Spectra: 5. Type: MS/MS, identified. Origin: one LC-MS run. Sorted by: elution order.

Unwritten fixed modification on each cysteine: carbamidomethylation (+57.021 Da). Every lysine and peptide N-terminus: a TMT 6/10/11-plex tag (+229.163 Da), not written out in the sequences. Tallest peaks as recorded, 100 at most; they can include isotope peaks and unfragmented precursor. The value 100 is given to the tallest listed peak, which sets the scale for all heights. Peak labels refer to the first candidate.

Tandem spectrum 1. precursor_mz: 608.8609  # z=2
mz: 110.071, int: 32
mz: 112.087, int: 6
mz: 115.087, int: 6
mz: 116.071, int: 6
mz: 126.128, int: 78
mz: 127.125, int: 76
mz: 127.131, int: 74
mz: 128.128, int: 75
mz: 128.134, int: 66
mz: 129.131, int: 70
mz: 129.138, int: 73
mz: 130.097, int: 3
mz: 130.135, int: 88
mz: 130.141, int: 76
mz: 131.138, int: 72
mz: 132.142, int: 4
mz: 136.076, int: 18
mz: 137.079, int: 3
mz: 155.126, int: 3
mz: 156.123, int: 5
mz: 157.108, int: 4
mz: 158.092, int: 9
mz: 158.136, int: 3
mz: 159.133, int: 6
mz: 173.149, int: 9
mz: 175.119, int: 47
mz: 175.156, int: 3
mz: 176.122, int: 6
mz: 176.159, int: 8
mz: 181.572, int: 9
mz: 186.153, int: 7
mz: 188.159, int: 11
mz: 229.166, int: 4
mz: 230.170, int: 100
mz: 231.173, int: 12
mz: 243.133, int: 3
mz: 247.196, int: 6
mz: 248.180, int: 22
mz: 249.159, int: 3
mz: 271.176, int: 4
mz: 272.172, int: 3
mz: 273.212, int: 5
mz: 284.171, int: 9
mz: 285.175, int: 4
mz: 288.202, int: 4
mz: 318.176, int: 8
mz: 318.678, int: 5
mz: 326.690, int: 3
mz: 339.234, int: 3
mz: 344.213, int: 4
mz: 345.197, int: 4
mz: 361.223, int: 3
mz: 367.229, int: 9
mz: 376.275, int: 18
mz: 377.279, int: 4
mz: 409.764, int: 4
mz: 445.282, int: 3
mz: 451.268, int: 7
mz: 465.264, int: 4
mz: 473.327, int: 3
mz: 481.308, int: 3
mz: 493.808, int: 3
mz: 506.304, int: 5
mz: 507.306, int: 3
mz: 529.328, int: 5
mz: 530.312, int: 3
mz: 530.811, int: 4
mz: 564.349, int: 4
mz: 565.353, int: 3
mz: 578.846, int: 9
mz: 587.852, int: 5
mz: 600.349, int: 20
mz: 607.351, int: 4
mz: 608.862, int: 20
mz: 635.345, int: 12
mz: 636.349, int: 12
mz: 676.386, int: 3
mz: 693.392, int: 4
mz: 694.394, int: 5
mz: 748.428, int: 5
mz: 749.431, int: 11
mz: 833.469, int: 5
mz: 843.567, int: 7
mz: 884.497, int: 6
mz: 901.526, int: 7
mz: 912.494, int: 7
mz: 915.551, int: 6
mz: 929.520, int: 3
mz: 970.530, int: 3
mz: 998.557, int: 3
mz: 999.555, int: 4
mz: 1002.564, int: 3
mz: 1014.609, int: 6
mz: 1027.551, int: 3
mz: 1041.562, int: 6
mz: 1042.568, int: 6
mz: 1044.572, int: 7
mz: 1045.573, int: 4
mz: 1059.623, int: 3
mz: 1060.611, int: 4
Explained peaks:
* 175.12 = y1 +R
* 288.20 = y2 +L
* 451.27 = y3 +Y
* 564.35 = y4 +L
* 693.39 = y5 +E
* 367.23 = b1 +H
* 157.11 = y1-H2O
* 158.09 = y1-NH3
* 271.18 = y2-NH3
* 506.30 = b2-NH3
* 635.35 = b3-NH3
* 748.43 = b4-NH3
* 339.23 = a1
* 110.07 = immonium H
* 112.09 = immonium R-NH3
* 136.08 = immonium Y
* 230.17 = cleaved tag
* 126.13 = reporter
* 127.13 = reporter
* 127.13 = reporter
* 128.13 = reporter
* 128.13 = reporter
* 129.13 = reporter
* 129.14 = reporter
* 130.14 = reporter
* 130.14 = reporter
* 131.14 = reporter
* 132.14 = reporter 13C
* 137.08 = immonium Y 13C
* 176.12 = y1 13C
* 231.17 = cleaved tag 13C
* 507.31 = b2-NH3 13C
* 565.35 = y4 13C
* 636.35 = b3-NH3 13C
* 694.39 = y5 13C
* 749.43 = b4-NH3 13C
Likeliest peptide: HRELYLR selected as M+1 (0.99)
Chemical formula: C52[13C]4H91N16[15N]O13
Intensity explained: 74%
Backbone bonds with an ion: 6 of 6

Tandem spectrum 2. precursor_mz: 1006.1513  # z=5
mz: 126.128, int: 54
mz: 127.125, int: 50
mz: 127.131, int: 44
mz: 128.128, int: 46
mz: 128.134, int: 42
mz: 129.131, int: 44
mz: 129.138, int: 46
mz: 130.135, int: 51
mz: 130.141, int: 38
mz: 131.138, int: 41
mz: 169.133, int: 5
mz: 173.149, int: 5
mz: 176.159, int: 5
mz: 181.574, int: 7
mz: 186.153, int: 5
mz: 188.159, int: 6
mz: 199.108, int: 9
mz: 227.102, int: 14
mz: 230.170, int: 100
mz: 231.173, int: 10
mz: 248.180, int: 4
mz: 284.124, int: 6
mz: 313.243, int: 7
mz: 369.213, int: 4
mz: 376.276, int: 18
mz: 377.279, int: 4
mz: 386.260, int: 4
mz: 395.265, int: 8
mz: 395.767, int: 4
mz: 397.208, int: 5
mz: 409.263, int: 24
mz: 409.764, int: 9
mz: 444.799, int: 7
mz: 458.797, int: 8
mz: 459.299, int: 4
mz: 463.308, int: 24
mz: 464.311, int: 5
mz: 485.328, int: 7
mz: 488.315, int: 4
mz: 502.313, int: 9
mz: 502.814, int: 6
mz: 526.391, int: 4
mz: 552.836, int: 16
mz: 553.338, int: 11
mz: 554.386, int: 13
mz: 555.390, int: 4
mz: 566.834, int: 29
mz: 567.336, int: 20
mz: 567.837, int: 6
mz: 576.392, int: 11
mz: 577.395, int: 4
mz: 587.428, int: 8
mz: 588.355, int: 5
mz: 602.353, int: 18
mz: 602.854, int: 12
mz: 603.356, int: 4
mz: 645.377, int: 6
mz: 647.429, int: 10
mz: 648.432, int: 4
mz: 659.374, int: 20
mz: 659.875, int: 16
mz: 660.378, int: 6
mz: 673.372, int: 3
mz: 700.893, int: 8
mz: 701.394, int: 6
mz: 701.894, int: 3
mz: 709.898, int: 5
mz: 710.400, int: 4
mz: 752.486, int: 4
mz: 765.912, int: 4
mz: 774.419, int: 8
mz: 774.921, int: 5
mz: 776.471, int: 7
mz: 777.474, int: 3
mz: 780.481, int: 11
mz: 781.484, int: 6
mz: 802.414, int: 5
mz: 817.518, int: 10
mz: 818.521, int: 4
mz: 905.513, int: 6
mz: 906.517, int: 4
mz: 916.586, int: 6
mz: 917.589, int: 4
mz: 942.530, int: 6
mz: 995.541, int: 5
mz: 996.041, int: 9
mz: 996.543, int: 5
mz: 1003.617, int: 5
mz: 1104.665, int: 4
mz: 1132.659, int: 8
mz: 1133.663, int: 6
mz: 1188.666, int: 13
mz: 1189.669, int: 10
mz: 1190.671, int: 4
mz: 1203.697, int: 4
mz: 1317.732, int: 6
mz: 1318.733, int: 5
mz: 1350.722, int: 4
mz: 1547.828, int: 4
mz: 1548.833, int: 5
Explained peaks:
* 376.28 = y1 +K
* 463.31 = y2 +S
* 576.39 = y3 +L
* 647.43 = y4 +A
* 776.47 = y5 +E
* 905.51 = y6 +E
* 1188.67 = y9 +PSV
* 995.54 = y14 2+
* 587.43 = b1 +K
* 817.52 = b3 +TE
* 409.26 = b3 2+
* 916.59 = b4 +V
* 458.80 = b4 2+
* 1003.62 = b5 +S
* 502.31 = b5 2+
* 1132.66 = b6 +E
* 566.83 = b6 2+
* 1203.70 = b7 +A
* 602.35 = b7 2+
* 1317.73 = b8 +N
* 659.37 = b8 2+
* 709.90 = b9 2+ +T
* 1547.83 = b10 +E
* 774.42 = b10 2+
* 700.89 = b9-H2O 2+
* 765.91 = b10-NH3 2+
* 1104.67 = a6
* 199.11 = internal EP-CO
* 227.10 = internal EP
* 284.12 = internal PEG
* 397.21 = internal PEGL
* 554.39 = internal PVK
* 673.37 = internal GKEE
* 780.48 = internal PEPVK
* 230.17 = cleaved tag
* 126.13 = reporter
* 127.13 = reporter
* 127.13 = reporter
* 128.13 = reporter
* 128.13 = reporter
* 129.13 = reporter
* 129.14 = reporter
* 130.14 = reporter
* 130.14 = reporter
* 131.14 = reporter
* 231.17 = cleaved tag 13C
* 377.28 = y1 13C
* 409.76 = b3 2+ 13C
* 459.30 = b4 2+ 13C
* 464.31 = y2 13C
* 502.81 = b5 2+ 13C
* 555.39 = internal PVK 13C
* 567.34 = b6 2+ 13C
* 567.84 = b6 2+ 13C2
* 577.40 = y3 13C
* 602.85 = b7 2+ 13C
* 603.36 = b7 2+ 13C2
* 648.43 = y4 13C
* 659.88 = b8 2+ 13C
* 660.38 = b8 2+ 13C2
* 701.39 = b9-H2O 2+ 13C
* 701.89 = b9-H2O 2+ 13C2
* 710.40 = b9 2+ 13C
* 774.92 = b10 2+ 13C
* 777.47 = y5 13C
* 781.48 = internal PEPVK 13C
* 818.52 = b3 13C
* 906.52 = y6 13C
* 917.59 = b4 13C
* 996.04 = y14 2+ 13C
* 996.54 = y14 2+ 13C2
* 1133.66 = b6 13C
* 1189.67 = y9 13C
* 1190.67 = y9 13C2
* 1318.73 = b8 13C
* 1548.83 = b10 13C
Likeliest peptide: KTEVSEANTEPEPVKPEGLVVN[Deamidated]GKEEEPSVEEALSK selected as M+1 (0.90)
Chemical formula: C206[13C]20H371N46[15N]5O75
Intensity explained: 89%
Backbone bonds with an ion: 17 of 35

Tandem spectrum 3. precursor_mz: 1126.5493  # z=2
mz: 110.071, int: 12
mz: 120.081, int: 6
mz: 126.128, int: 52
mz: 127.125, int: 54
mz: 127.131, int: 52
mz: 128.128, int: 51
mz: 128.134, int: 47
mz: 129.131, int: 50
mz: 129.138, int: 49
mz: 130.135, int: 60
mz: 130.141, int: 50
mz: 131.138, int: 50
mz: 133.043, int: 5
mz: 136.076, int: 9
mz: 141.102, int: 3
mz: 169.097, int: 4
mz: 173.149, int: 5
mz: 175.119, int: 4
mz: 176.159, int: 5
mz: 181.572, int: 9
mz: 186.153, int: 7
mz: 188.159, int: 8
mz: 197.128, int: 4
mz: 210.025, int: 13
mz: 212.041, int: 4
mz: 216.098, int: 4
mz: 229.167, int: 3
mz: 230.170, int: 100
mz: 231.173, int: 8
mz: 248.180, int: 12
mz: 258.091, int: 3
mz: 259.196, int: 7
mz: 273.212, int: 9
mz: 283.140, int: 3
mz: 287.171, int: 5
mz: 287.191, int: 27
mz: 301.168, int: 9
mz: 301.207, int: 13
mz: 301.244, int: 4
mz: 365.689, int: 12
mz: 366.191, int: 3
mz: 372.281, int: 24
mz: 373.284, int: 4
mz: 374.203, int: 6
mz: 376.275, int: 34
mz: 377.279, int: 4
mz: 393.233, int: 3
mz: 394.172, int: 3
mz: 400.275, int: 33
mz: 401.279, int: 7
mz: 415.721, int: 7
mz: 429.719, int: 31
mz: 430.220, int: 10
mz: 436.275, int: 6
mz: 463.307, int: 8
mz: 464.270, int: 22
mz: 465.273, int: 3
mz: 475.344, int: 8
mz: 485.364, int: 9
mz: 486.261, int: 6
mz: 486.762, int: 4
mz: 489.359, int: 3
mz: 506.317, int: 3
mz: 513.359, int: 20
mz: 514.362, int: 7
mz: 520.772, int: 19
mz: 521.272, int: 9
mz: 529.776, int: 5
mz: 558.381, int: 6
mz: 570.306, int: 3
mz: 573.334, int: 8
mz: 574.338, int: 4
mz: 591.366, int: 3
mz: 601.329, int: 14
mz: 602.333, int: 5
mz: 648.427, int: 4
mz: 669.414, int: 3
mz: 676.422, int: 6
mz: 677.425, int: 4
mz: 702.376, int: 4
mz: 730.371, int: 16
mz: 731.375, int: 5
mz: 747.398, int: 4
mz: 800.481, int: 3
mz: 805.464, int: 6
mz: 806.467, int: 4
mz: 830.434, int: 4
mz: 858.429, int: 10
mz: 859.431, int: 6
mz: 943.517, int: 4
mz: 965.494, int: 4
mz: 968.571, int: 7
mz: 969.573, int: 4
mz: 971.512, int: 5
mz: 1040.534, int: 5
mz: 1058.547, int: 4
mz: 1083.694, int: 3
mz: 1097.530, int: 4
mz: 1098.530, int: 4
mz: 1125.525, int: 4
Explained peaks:
* 376.28 = y1 +K
* 463.31 = y2 +S
* 591.37 = y3 +Q
* 287.19 = b1 +G
* 400.28 = b2 +L
* 513.36 = b3 +L
* 676.42 = b4 +Y
* 805.46 = b5 +E
* 965.49 = b6 +C
* 259.20 = a1
* 372.28 = a2
* 485.36 = a3
* 648.43 = a4
* 120.08 = immonium F
* 133.04 = immonium C(cam)
* 136.08 = immonium Y
* 230.17 = cleaved tag
* 126.13 = reporter
* 127.13 = reporter
* 127.13 = reporter
* 128.13 = reporter
* 128.13 = reporter
* 129.13 = reporter
* 129.14 = reporter
* 130.14 = reporter
* 130.14 = reporter
* 131.14 = reporter
* 231.17 = cleaved tag 13C
* 373.28 = a2 13C
* 377.28 = y1 13C
* 401.28 = b2 13C
* 514.36 = b3 13C
* 677.43 = b4 13C
* 806.47 = b5 13C
Likeliest peptide: GLLYECCVEFCQSK selected as M+1 (0.99)
Chemical formula: C92[13C]8H157N21[15N]2O29S3
Intensity explained: 66%
Backbone bonds with an ion: 9 of 13

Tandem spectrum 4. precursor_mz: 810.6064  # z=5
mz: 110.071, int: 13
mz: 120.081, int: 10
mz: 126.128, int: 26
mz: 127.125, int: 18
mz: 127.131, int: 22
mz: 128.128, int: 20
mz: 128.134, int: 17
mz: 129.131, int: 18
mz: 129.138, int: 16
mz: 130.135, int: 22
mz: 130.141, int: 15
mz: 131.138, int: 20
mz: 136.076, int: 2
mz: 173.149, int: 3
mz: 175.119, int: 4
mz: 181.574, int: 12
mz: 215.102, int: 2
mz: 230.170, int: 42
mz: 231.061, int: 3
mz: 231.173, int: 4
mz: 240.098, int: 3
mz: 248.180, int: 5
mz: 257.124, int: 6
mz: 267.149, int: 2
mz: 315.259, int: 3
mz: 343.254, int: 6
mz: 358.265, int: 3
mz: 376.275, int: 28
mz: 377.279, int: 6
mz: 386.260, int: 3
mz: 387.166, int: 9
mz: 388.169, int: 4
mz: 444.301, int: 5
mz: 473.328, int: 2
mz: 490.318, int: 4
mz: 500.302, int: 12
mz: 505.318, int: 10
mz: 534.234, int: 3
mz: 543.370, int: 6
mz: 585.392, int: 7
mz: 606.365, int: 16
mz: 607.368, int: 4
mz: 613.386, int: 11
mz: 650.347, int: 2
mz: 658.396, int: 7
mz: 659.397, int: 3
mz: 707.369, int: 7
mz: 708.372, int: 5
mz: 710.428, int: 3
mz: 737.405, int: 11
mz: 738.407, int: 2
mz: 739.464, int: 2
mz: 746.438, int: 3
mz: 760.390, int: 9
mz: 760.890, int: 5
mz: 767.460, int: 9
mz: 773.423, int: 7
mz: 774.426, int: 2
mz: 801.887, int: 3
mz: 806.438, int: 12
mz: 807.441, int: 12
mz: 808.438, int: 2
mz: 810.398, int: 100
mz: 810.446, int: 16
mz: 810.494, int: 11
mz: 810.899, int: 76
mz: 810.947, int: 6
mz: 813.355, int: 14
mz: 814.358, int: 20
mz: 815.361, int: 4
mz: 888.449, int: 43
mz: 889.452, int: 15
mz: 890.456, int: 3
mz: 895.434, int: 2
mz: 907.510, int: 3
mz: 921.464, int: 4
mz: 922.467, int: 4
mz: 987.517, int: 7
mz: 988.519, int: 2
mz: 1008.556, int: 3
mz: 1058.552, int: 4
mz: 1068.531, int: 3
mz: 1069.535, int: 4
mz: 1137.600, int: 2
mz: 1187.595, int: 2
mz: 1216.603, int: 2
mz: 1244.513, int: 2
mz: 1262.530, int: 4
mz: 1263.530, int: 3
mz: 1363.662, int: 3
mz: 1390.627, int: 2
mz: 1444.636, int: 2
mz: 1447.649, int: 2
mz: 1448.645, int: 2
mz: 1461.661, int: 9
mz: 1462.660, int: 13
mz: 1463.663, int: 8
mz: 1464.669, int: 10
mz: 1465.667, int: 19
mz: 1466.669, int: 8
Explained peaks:
* 376.28 = y1 +K
* 505.32 = y2 +E
* 606.37 = y3 +T
* 737.41 = y4 +M
* 907.51 = y6 +GI
* 1008.56 = y7 +T
* 1137.60 = y8 +E
* 343.25 = b1 +L
* 444.30 = b2 +T
* 543.37 = b3 +V
* 658.40 = b4 +D
* 773.42 = b5 +D
* 888.45 = b6 +D
* 987.52 = b7 +V
* 1058.55 = b8 +A
* 1187.60 = b9 +E
* 895.43 = b22 3+
* 358.27 = y1-H2O
* 315.26 = a1
* 110.07 = immonium H
* 120.08 = immonium F
* 230.17 = cleaved tag
* 126.13 = reporter
* 127.13 = reporter
* 127.13 = reporter
* 128.13 = reporter
* 128.13 = reporter
* 129.13 = reporter
* 129.14 = reporter
* 130.14 = reporter
* 130.14 = reporter
* 131.14 = reporter
* 231.17 = cleaved tag 13C
* 377.28 = y1 13C
* 607.37 = y3 13C
* 659.40 = b4 13C
* 738.41 = y4 13C
* 774.43 = b5 13C
* 889.45 = b6 13C
* 890.46 = b6 13C2
* 988.52 = b7 13C
Likeliest peptide: LTVDDDVAEGTM[Oxidation]VGDHTRLEFHNIETGIMTEK selected as M+1 (0.85); else LTVDDDVAEGTMVGDH[Oxidation]TRLEFHNIETGIMTEK selected as M+1 (0.05); else LTVDDDVAEGTMVGDHTRLEFH[Oxidation]NIETGIMTEK selected as M+1 (0.05)
The doubt is over which residue is modified.
Chemical formula: C167[13C]8H281N43[15N]2O60S2
Intensity explained: 47%
Backbone bonds with an ion: 17 of 31

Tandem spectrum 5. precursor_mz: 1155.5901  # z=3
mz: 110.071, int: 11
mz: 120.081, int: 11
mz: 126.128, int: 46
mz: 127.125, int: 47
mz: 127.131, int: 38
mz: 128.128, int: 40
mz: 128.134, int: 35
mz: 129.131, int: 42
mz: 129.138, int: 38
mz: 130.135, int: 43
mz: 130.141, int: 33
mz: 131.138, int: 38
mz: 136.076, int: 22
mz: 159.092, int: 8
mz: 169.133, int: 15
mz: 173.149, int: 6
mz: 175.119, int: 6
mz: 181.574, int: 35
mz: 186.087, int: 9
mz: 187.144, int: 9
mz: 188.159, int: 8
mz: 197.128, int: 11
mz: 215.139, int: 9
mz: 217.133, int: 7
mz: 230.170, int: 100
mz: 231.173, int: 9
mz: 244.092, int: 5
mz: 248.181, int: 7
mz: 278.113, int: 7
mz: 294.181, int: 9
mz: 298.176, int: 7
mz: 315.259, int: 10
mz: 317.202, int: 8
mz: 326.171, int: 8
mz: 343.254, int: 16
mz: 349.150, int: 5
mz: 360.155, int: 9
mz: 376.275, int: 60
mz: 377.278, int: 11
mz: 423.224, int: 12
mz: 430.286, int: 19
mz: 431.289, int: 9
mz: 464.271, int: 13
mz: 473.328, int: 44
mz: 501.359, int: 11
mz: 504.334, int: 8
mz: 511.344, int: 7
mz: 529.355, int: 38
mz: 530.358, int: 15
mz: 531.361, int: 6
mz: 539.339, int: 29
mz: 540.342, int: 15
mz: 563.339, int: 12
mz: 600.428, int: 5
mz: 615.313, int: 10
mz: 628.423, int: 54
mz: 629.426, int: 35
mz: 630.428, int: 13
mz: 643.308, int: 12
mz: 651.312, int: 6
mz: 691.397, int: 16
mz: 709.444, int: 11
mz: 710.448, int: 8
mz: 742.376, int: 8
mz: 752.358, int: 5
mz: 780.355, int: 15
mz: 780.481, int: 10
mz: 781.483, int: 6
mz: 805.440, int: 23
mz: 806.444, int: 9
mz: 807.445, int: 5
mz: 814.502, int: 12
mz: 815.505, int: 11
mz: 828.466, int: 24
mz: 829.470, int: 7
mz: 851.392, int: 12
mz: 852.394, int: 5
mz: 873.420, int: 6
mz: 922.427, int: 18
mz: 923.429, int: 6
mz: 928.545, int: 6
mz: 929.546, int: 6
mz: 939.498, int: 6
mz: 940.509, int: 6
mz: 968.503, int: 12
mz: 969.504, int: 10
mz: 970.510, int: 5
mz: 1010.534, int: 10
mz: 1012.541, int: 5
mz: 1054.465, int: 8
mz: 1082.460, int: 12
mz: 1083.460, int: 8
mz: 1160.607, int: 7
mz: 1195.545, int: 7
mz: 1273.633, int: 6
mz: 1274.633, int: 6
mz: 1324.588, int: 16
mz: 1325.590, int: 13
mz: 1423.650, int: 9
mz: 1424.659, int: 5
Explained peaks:
* 376.28 = y1 +K
* 473.33 = y2 +P
* 828.47 = y5 +PEE
* 651.31 = b3 +CFN
* 780.36 = b4 +E
* 851.39 = b5 +A
* 922.43 = b6 +A
* 1082.46 = b7 +C
* 1195.55 = b8 +I
* 1324.59 = b9 +E
* 1423.65 = b10 +V
* 939.50 = y6-NH3
* 1012.54 = y16-NH3 2+
* 752.36 = a4
* 1054.47 = a7
* 294.18 = internal VPP
* 326.17 = internal EVP
* 423.22 = internal EVPP
* 643.31 = internal PPVEGY
* 120.08 = immonium F
* 136.08 = immonium Y
* 230.17 = cleaved tag
* 126.13 = reporter
* 127.13 = reporter
* 127.13 = reporter
* 128.13 = reporter
* 128.13 = reporter
* 129.13 = reporter
* 129.14 = reporter
* 130.14 = reporter
* 130.14 = reporter
* 131.14 = reporter
* 231.17 = cleaved tag 13C
* 377.28 = y1 13C
* 829.47 = y5 13C
* 852.39 = b5 13C
* 923.43 = b6 13C
* 940.51 = y6-NH3 13C
* 1083.46 = b7 13C
* 1325.59 = b9 13C
* 1424.66 = b10 13C
Likeliest peptide: CFNEAACIEVPPVEGYVMVLQPEEPK selected as M+1 (0.90)
Chemical formula: C149[13C]8H245N33[15N]2O46S3
Intensity explained: 56%
Backbone bonds with an ion: 11 of 25

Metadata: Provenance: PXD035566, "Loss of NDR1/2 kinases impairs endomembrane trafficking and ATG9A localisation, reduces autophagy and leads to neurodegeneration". Species sampled: Mus musculus. Recorded for this sample: strain: C57BL/6J background; material: hippocampus; time: postnatal day 20; extract: total proteome (phospho-enrichment flow-through), high-pH reversed-phase fraction; tmt mix: 5 control and 5 Ndr1/2 double knockout hippocampi; fraction: high-pH fraction 4. Enzymatic digestion was performed using trypsin. Mass spectrometer: Orbitrap Eclipse. Fragmentation method: HCD.